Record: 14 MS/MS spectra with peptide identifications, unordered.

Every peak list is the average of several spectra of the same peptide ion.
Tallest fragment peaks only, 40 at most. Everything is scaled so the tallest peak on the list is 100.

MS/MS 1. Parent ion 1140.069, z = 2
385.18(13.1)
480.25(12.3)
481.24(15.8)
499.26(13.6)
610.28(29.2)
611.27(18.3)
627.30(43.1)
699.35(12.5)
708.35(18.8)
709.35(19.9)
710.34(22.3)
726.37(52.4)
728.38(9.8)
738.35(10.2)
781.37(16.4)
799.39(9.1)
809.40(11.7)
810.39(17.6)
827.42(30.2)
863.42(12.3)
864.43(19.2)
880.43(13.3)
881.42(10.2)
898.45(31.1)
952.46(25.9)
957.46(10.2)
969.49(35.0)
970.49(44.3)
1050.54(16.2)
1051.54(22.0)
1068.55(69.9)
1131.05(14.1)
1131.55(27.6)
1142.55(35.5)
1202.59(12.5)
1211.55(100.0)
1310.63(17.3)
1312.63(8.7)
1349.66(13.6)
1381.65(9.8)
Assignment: QQQLEVTAAVPEGFNTDYLR, highly likely
Calculated monoisotopic mass: 2278.1230 Da
Residues the ladder does not order: L4-E5, P11-F14, N15-R20
Fragment assignments:
y6: 781.37
y10: 1211.55
y11: 1310.63
y12: 1381.65
b3: 385.18
b5: 627.30
b6: 726.37
b7: 827.42
b8: 898.45
b9: 969.49
b10: 1068.55
b4-H2O: 480.25
b4-NH3: 481.24
b5-NH3: 610.28
b6-H2O: 708.35
b6-NH3: 709.35
b7-H2O: 809.40
b7-NH3: 810.39
b8-H2O: 880.43
b8-NH3: 881.42
b9-NH3: 952.46
b10-H2O: 1050.54
b10-NH3: 1051.54
parent-H2O++: 1131.05
parent-NH3++: 1131.55

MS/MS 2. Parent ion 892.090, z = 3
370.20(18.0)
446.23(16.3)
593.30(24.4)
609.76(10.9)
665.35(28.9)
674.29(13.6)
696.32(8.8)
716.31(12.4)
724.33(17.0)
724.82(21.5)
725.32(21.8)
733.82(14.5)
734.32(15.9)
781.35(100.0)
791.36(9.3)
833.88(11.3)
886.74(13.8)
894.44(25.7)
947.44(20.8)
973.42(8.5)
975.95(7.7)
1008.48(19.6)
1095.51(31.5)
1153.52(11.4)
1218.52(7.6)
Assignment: QLQPNDYNSGTFTLSNLGMFGVDR, highly likely
Calculated monoisotopic mass: 2673.2493 Da
Residues the ladder does not order: Q1-Q3, P4-D6, Y7-N8, S9-T11, F12-L14, G21-R24
Fragment assignments:
y4: 446.23
y5: 593.30
y6: 724.33
y7: 781.35
y8: 894.44
y9: 1008.48
y10: 1095.51
b3: 370.20
b6: 696.32
b8: 973.42
b11: 1218.52

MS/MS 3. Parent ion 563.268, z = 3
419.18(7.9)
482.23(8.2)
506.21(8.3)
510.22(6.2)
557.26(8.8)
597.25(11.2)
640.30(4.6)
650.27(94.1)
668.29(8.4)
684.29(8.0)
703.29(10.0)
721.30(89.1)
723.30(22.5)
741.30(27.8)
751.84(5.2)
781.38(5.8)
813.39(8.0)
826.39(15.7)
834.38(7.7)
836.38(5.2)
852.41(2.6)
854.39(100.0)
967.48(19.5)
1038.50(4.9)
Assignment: SVDAHSSGLIASGSEDR, almost certain
Calculated monoisotopic mass: 1686.7809 Da
Residues the ladder does not order: S1-H5, S12-G13, E15-R17
Fragment assignments:
y3: 419.18
y4: 506.21
y6: 650.27
y7: 721.30
y8: 834.38
b5: 510.22
b6: 597.25
b7: 684.29
b8: 741.30
b9: 854.39
b10: 967.48
b11: 1038.50
y7-H2O: 703.29
b8-H2O: 723.30
b9-H2O: 836.38
a5: 482.23
a9: 826.39
parent-H2O+++: 557.26

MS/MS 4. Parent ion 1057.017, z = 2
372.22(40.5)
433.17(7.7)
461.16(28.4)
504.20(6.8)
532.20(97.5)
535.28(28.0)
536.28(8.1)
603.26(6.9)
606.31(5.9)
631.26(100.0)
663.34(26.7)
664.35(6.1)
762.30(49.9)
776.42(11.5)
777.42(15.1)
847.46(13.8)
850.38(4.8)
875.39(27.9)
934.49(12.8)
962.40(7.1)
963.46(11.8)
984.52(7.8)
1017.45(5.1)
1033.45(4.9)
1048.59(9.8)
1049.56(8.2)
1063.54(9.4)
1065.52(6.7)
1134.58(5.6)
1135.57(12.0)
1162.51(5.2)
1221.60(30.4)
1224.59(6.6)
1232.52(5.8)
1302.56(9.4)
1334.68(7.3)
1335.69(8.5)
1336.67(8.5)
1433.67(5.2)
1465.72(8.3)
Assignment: QYADAVMLSAESAIGAYPQK, almost certain
Calculated monoisotopic mass: 2112.0198 Da
Residues the ladder does not order: Q1-V6, P18-K20
Fragment assignments:
y3: 372.22
y4: 535.28
y5: 606.31
y6: 663.34
y7: 776.42
y8: 847.46
y9: 934.49
y10: 1063.54
y11: 1134.58
y12: 1221.60
y13: 1334.68
y14: 1465.72
b4-NH3: 461.16
b5-NH3: 532.20
b6-NH3: 631.26
b7-NH3: 762.30
b8-NH3: 875.39
b9-NH3: 962.40
b10-NH3: 1033.45
b11-NH3: 1162.51
b14-NH3: 1433.67
y4 isotope: 536.28
y6 isotope: 664.35
y13 isotope: 1335.69
y13 2nd isotope: 1336.67

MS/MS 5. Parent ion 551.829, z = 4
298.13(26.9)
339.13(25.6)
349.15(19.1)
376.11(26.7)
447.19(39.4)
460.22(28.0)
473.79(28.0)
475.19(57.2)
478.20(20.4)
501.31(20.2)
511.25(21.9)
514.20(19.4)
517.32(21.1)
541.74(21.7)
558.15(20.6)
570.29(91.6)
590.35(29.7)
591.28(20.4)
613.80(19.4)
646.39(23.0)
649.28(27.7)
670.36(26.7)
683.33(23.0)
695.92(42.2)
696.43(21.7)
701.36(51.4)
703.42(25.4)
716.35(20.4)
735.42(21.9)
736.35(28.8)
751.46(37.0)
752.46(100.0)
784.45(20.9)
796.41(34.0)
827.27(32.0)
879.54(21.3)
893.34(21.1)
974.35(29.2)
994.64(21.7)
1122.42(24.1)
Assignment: TC[Carbamidomethyl]NVILIVLDAIKPITHKR, highly likely
Calculated monoisotopic mass: 2203.2875 Da
Residues the ladder does not order: T1-N3, L9-I12, P14-R19
Fragment assignments:
y6: 751.46
y7: 879.54
y11++: 646.39
y12++: 695.92
y13++: 752.46
b3: 376.11
b4: 475.19
b6: 701.36
b6-H2O: 683.33
b7-H2O: 796.41
a4: 447.19
parent+++: 735.42
y12++ isotope: 696.43

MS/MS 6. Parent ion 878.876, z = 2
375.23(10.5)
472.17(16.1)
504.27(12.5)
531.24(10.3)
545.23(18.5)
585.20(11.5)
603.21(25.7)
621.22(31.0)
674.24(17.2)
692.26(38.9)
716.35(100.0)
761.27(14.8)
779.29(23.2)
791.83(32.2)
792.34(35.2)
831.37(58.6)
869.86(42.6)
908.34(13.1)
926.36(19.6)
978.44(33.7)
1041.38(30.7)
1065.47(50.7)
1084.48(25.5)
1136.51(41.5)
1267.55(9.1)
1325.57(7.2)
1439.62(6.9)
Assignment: SSGSGGGMASFDPDELSR, almost certain
Calculated monoisotopic mass: 1755.7370 Da
Residues the ladder does not order: G3-G7, P13-D14, L16-R18
Fragment assignments:
y3: 375.23
y4: 504.27
y6: 716.35
y7: 831.37
y8: 978.44
y9: 1065.47
y10: 1136.51
y11: 1267.55
y16++: 791.83
b8: 621.22
b9: 692.26
b10: 779.29
b11: 926.36
b12: 1041.38
b7-H2O: 472.17
b8-H2O: 603.21
b9-H2O: 674.24
b10-H2O: 761.27
b11-H2O: 908.34
parent-H2O++: 869.86
y16++ isotope: 792.34

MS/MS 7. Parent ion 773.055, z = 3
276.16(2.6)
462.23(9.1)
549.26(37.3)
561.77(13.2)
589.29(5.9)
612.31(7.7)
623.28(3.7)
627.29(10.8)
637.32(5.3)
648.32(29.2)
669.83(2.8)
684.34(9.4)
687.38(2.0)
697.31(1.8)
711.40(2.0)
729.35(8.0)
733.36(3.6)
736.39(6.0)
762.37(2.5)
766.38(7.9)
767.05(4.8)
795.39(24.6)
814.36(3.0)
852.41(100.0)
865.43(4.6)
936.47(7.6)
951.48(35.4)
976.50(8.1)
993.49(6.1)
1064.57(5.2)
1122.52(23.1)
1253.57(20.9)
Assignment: SAELVHVEAGEMLVGFVSTEGR, almost certain
Calculated monoisotopic mass: 2316.1420 Da
Residues the ladder does not order: S1-H6, T19-R22
Fragment assignments:
y4: 462.23
y5: 549.26
y6: 648.32
y7: 795.39
y8: 852.41
y9: 951.48
y10: 1064.57
b6: 637.32
b7: 736.39
b8: 865.43
b9: 936.47
b10: 993.49
b11: 1122.52
b11++: 561.77
b12: 1253.57
b12++: 627.29
b14++: 733.36
y11-H2O++: 589.29
parent-H2O+++: 767.05

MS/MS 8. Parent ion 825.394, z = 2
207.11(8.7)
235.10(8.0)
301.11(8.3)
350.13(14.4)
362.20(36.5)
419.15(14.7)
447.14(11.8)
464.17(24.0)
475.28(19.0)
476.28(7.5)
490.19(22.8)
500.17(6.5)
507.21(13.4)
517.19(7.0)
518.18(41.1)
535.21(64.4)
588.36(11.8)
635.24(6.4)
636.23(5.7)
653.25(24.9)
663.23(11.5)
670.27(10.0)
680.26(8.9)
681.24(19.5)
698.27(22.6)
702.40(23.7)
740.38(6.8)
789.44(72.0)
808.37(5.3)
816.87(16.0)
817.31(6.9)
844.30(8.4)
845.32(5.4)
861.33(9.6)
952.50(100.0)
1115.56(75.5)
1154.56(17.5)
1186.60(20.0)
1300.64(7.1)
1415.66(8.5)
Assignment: SFDNAYYSNLLSQK, almost certain
Calculated monoisotopic mass: 1648.7733 Da
Residues the ladder does not order: S1-F2, S12-K14
Fragment assignments:
y3: 362.20
y4: 475.28
y5: 588.36
y6: 702.40
y7: 789.44
y8: 952.50
y9: 1115.56
y10: 1186.60
y11: 1300.64
y12: 1415.66
b2: 235.10
b3: 350.13
b4: 464.17
b5: 535.21
b6: 698.27
b7: 861.33
b4-NH3: 447.14
b5-H2O: 517.19
b5-NH3: 518.18
b6-H2O: 680.26
b6-NH3: 681.24
b7-NH3: 844.30
a2: 207.11
a5: 507.21
a6: 670.27
parent-NH3++: 816.87
int(DNA): 301.11
y4 isotope: 476.28
b7-NH3 isotope: 845.32

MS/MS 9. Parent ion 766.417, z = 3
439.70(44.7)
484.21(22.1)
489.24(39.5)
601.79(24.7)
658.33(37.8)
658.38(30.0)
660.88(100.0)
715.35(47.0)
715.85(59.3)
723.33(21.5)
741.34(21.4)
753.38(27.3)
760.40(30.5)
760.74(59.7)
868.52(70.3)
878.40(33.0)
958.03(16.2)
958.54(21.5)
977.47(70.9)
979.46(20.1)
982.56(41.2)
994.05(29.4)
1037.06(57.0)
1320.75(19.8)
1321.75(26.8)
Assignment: SHSATGSLHVPQLNPIAADILR, highly likely
Calculated monoisotopic mass: 2296.2288 Da
Residues the ladder does not order: S1-H2, S3-A4, G6-L8, P11-Q12, P15-I16, A17-R22
Fragment assignments:
y6: 658.38
y8: 868.52
y9: 982.56
y12: 1320.75
y12++: 660.88
y18++: 958.03
y20++: 1037.06
b5: 484.21
b8: 741.34
b9: 878.40
b9++: 439.70
b10: 977.47
b10++: 489.24
b12++: 601.79
b13++: 658.33
b14++: 715.35
b8-H2O: 723.33
parent-H2O+++: 760.40
parent-NH3+++: 760.74
b14++ isotope: 715.85
y18++ isotope: 958.54
y12 isotope: 1321.75

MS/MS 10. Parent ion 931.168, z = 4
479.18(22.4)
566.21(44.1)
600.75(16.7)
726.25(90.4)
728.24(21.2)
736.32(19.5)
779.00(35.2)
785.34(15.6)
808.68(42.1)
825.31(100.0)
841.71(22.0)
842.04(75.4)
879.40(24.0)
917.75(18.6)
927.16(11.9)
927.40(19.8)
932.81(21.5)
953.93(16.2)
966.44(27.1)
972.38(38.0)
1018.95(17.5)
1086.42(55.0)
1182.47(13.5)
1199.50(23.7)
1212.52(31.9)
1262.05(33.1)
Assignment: SVEEAQAHAEATNHANFVESTEAVLNFVC[Carbamidomethyl]SDC[Carbamidomethyl]GK, highly likely
Calculated monoisotopic mass: 3720.6421 Da
Residues the ladder does not order: S1-V18, E19-A23, D31-K34
Fragment assignments:
y4: 479.18
y5: 566.21
y6: 726.25
y7: 825.31
y8: 972.38
y9: 1086.42
y10: 1199.50
b18++: 953.93
b23++: 1212.52
b23+++: 808.68
b24++: 1262.05
b24+++: 841.71
b25+++: 879.40
b27+++: 966.44
y10-NH3: 1182.47

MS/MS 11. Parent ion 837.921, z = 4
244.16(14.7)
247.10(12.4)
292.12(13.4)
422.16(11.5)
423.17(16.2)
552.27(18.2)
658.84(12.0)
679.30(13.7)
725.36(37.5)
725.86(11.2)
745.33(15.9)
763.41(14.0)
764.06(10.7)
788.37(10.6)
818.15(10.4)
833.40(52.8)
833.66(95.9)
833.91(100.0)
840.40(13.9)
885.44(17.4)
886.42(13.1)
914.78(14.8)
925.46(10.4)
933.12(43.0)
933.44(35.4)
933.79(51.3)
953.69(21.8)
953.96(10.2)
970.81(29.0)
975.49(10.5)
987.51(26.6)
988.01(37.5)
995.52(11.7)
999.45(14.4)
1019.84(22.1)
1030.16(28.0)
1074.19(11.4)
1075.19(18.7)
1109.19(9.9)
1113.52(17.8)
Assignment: QYFLGSSYDWKPEGIKPEDIDC[Carbamidomethyl]LHLIPK, highly likely
Calculated monoisotopic mass: 3347.6537 Da
Residues the ladder does not order: G5-D9, W10-K11, P12-I15, P17-I20, D21-I26, P27-K28
Fragment assignments:
y2: 244.16
y8: 995.52
y12++: 725.36
y17++: 987.51
y19+++: 763.41
y24+++: 933.12
y25+++: 970.81
y26+++: 1019.84
y27+++: 1074.19
b2: 292.12
b4: 552.27
b15++: 886.42
b3-NH3: 422.16
b6-NH3: 679.30
parent-H2O++++: 833.40
parent-NH3++++: 833.66
y12++ isotope: 725.86
parent-NH3++++ isotope: 833.91
y24+++ isotope: 933.44
y17++ isotope: 988.01

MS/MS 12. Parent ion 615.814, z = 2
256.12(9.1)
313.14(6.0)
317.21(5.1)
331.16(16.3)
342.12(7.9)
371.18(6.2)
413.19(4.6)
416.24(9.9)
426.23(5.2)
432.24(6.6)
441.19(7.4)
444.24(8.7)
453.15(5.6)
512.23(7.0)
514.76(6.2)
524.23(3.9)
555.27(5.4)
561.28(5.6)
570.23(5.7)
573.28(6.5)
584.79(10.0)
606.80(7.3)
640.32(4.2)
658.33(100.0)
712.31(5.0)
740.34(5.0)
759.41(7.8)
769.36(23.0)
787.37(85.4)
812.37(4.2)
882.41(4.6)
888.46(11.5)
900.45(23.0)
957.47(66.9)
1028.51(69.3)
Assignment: TTAGIEPEDVAK, almost certain
Calculated monoisotopic mass: 1229.6139 Da
Residues the ladder does not order: V10-K12
Fragment assignments:
y3: 317.21
y4: 432.24
y5: 561.28
y6: 658.33
y7: 787.37
y8: 900.45
y9: 957.47
y10: 1028.51
y10++: 514.76
b4: 331.16
b5: 444.24
b6: 573.28
y6-H2O: 640.32
y7-H2O: 769.36
b3-H2O: 256.12
b4-H2O: 313.14
b5-H2O: 426.23
b6-H2O: 555.27
a5: 416.24
parent-H2O++: 606.80
int(PED): 342.12
int(AGIE): 371.18
int(PEDV): 441.19
int(PEDVA): 512.23

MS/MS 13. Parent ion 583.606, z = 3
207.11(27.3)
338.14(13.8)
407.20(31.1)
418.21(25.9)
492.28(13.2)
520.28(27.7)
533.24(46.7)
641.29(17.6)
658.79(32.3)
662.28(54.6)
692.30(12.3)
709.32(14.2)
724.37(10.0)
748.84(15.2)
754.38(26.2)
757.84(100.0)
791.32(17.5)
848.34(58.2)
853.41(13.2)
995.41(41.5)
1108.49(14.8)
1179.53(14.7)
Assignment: SFPTHAIFGEEN[Deamidated]GWR, almost certain
Calculated monoisotopic mass: 1747.7954 Da
Residues the ladder does not order: S1-F2, G13-R15
Fragment assignments:
y3: 418.21
y4: 533.24
y5: 662.28
y6: 791.32
y7: 848.34
y8: 995.41
y9: 1108.49
y10: 1179.53
y11++: 658.79
y12++: 709.32
y13++: 757.84
b6: 641.29
b7: 754.38
y13-H2O++: 748.84
a2: 207.11
int(PTHA): 407.20
int(PTHAI): 520.28

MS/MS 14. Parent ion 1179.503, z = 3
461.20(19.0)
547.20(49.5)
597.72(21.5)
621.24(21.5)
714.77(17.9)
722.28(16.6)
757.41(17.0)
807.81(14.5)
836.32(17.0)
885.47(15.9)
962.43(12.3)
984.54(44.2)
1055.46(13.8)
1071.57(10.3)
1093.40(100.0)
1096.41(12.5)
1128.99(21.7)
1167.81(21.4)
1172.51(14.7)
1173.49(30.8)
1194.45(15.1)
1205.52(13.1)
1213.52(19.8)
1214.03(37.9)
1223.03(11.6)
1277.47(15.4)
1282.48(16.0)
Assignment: TPLGIFQQVSTC[Carbamidomethyl]NTC[Carbamidomethyl]GGTGEFSTPC[Carbamidomethyl]NTC[Carbamidomethyl]GGDGR, highly likely
Calculated monoisotopic mass: 3535.4861 Da
Residues the ladder does not order: T1-Q7, T11-T18, G19-E20, F21-S22, P24-C25, G29-R33
Fragment assignments:
y5: 461.20
y6: 621.24
y7: 722.28
y8: 836.32
y10: 1093.40
y10++: 547.20
y11: 1194.45
y11++: 597.72
y13++: 714.77
y15++: 807.81
b7: 757.41
b8: 885.47
b9: 984.54
b10: 1071.57
parent-H2O+++: 1173.49

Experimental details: organism=Zea mays. Ion dissociation was performed by CID.